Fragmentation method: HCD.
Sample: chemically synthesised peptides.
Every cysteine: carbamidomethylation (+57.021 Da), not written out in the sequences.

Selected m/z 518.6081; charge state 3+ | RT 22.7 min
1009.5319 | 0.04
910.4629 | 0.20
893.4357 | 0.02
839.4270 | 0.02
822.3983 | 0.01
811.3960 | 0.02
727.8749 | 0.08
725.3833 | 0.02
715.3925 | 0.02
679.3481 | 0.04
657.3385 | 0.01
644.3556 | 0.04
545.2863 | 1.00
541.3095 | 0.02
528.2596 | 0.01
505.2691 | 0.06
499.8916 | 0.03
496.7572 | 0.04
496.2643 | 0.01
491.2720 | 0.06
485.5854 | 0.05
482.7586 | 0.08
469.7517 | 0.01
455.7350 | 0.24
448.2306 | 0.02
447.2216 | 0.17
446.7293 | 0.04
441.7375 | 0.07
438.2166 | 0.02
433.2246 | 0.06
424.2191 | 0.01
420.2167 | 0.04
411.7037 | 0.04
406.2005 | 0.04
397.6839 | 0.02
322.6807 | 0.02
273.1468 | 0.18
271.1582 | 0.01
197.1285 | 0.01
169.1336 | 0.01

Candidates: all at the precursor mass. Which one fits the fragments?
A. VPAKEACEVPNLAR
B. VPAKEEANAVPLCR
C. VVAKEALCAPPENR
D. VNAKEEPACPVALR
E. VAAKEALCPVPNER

Selected: B, VPAKEEANAVPLCR. The number of matched b and y ions is 3 for A, 16 for B, 1 for C, 4 for D and 2 for E.

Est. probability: 99%
Ions assigned:
- y4, 545.2863
- b9++, 455.7350
- b9, 910.4629
- y4++, 273.1468
- b9-NH3++, 447.2216
- y13++, 727.8749
- b10++, 505.2691
- y13+++, 485.5854
- y5, 644.3556
- b9-H2O++, 446.7293
- b10-NH3++, 496.7572
- b8++, 420.2167
- b10, 1009.5319
- y12++, 679.3481
- b8-NH3++, 411.7037
- b9-NH3, 893.4357
- y3, 448.2306
- y5++, 322.6807
- y6, 715.3925
- b7, 725.3833
- b8, 839.4270
- b2, 197.1285
- b8-NH3, 822.3983
- b10-H2O++, 496.2643
- a2, 169.1336
- y4-NH3, 528.2596